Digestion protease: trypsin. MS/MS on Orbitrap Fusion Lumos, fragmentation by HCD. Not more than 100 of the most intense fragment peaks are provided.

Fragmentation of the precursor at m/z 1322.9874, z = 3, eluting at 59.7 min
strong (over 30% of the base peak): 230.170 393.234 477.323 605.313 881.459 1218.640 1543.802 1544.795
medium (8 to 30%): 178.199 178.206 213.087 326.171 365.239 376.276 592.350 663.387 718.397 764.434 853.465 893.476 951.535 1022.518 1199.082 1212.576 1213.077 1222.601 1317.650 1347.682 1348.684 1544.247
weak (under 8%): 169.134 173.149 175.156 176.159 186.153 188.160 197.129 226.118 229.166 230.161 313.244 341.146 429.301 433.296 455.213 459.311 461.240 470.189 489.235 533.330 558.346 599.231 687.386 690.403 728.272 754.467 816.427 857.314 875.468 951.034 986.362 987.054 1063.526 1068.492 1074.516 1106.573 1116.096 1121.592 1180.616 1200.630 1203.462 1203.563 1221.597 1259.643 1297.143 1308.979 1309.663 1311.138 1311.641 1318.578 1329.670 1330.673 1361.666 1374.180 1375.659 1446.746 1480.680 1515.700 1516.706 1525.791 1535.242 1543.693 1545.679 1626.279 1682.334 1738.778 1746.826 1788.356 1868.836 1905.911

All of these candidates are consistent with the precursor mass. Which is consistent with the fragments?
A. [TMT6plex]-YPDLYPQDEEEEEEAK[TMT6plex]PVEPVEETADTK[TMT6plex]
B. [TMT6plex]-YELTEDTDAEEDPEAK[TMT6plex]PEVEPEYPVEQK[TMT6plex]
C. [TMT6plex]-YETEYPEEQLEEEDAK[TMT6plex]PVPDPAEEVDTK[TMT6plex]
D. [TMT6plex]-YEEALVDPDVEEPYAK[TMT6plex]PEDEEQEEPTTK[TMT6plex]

A, namely [TMT6plex]-YPDLYPQDEEEEEEAK[TMT6plex]PVEPVEETADTK[TMT6plex].

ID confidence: 0.99
Fragment matches: tag ion = 230.170, b3 = 605.313, y2 = 477.323, b1 = 393.234, y9 = 1218.640, y12+i = 1544.795, b5 = 881.459, y12 = 1543.802, b4 = 718.397, a1 = 365.239, b16(2+)+i = 1213.077, int PDL = 326.171, a5 = 853.465, y1 = 376.276, y7 = 1022.518, y3 = 592.350, y5 = 764.434, int PD = 213.087, y13(2+)+i = 951.535, y10+i = 1348.684, y4 = 663.387, b8+i = 1222.601, b16(2+) = 1212.576, y6 = 893.476, y10 = 1347.682, b8 = 1221.597, int PQD = 341.146, y10-H2O+i = 1330.673, y13(2+) = 951.034, y10-H2O = 1329.670, int PQDEE = 599.231, int AK[TMT6plex] = 429.301, y12-H2O = 1525.791, b16-H2O(2+) = 1203.563, b7 = 1106.573, int EAK[TMT6plex] = 558.346, int PQ = 226.118, y2-H2O(2+) = 230.161, y8 = 1121.592, int PQDEEE = 728.272, y9-H2O = 1200.630, int PV-CO = 169.134, int EPVE = 455.213, y6-H2O = 875.468, int PV = 197.129, a4 = 690.403, y11 = 1446.746, int EEAK[TMT6plex] = 687.386, int PQDE = 470.189, y23-NH3(2+) = 1535.242, y2-H2O = 459.311, int PDLY = 489.235